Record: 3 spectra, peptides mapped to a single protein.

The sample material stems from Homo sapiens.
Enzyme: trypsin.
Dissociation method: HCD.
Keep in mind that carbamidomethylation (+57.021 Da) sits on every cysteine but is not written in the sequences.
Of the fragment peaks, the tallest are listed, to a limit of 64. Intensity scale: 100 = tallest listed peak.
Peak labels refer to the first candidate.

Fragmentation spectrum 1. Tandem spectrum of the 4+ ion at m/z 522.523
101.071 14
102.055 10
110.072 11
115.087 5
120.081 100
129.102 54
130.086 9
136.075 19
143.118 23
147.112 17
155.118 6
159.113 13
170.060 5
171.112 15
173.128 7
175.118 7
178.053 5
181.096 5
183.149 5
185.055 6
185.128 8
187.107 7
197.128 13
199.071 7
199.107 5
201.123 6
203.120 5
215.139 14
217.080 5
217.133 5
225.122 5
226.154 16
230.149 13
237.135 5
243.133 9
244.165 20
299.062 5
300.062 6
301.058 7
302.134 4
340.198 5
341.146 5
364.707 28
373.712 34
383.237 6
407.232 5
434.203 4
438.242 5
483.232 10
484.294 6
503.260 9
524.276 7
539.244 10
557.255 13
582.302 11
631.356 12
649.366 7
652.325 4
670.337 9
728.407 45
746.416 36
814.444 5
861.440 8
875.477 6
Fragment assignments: 101.07 -> imm. Q; 102.06 -> imm. E; 129.10 -> y1-18; 130.09 -> y1-17; 136.08 -> imm. Y; 147.11 -> y1; 226.15 -> y2-18; 244.17 -> y2; 302.13 -> int SVD; 340.20 -> int PKN; 341.15 -> b3-18; 373.71 -> y6^2; 407.23 -> y3; 503.26 -> y4-18; 524.28 -> y9^2; 539.24 -> b5-18; 557.26 -> b5; 649.37 -> y5; 652.33 -> b6-18; 670.34 -> b6; 746.42 -> y6; 861.44 -> y7
Proposed peptides: {"DDKPTLQLESVDPKNYPK": 0.99}

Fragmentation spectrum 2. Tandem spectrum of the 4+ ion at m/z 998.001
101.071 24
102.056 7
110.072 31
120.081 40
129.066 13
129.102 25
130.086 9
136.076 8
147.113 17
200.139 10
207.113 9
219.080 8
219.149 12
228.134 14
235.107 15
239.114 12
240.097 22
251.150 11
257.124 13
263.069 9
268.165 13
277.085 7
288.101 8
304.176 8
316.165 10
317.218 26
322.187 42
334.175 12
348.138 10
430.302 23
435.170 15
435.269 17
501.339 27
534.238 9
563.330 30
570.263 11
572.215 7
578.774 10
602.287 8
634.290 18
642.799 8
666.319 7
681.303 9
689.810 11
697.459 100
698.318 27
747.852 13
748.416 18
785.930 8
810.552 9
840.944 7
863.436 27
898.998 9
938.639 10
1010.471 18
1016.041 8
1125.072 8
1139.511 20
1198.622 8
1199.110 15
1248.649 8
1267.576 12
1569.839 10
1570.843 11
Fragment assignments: 101.07 -> imm. Q; 102.06 -> imm. E; 110.07 -> imm. H; 120.08 -> imm. F; 129.10 -> y1-18; 130.09 -> y1-17; 147.11 -> y1; 200.14 -> int QV-28; 207.11 -> int FS-28; 219.08 -> int SM; 228.13 -> int QV; 235.11 -> int FS; 251.15 -> int LH; 257.12 -> int QQ; 263.07 -> int DM[Oxidation]; 268.17 -> int PVA; 277.09 -> int M[Oxidation]E; 304.18 -> b3-18; 316.17 -> int VFS-18; 317.22 -> y3; 322.19 -> b3; 334.18 -> int VFS; 430.30 -> y4; 435.27 -> b4; 501.34 -> y5; 563.33 -> b5; 570.26 -> b10^2; 634.29 -> b11^2; 689.81 -> b12-17^2; 697.46 -> y7; 698.32 -> b12^2; 747.85 -> b13^2; 748.42 -> b7; 810.55 -> y8; 840.94 -> y16-17^2; 863.44 -> b8; 899.00 -> y17^2; 938.64 -> y9; 1010.47 -> b9; 1016.04 -> y19^2; 1125.07 -> y21^2; 1139.51 -> b10; 1198.62 -> y22^2; 1267.58 -> b11; 1569.84 -> y15; 1570.84 -> y15 13C
Proposed peptides: {"ALHLQGQDM[Oxidation]EQQVVFSMSFVQGEESNDKIPVALGLK": 0.99}

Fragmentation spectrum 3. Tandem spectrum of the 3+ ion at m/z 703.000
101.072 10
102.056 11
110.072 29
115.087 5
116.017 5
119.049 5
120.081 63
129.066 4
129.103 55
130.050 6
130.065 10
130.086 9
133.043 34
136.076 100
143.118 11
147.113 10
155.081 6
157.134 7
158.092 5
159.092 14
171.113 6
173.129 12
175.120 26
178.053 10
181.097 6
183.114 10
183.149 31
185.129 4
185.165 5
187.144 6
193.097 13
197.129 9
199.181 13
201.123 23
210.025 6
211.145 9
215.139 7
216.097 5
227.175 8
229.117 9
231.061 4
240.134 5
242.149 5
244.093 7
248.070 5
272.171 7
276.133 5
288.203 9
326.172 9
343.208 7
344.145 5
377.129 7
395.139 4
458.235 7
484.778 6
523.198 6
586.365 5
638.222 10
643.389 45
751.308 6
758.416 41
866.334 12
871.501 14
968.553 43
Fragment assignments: 101.07 -> imm. Q; 120.08 -> imm. F; 133.04 -> a1; 158.09 -> y1-17; 175.12 -> y1; 248.07 -> b2; 288.20 -> y2; 326.17 -> int PLD; 344.15 -> int DLD; 377.13 -> b3-18; 395.14 -> b3; 484.78 -> y9^2; 523.20 -> b4; 586.37 -> y5; 638.22 -> b5; 643.39 -> y6; 751.31 -> b6; 758.42 -> y7; 866.33 -> b7; 871.50 -> y8; 968.55 -> y9
Proposed peptides: {"CSFQDLDLCPLDGGIQLR": 0.99}

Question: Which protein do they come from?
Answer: Interleukin-1 beta (IL1B, P01584).

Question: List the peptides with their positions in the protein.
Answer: CSFQDLDLCPLDGGIQLR (34-51), ALHLQGQDMEQQVVFSMSFVQGEESNDKIPVALGLK (144-179), DDKPTLQLESVDPKNYPK (191-208).

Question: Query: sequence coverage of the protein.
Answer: They cover 72 of 269 residues (27%).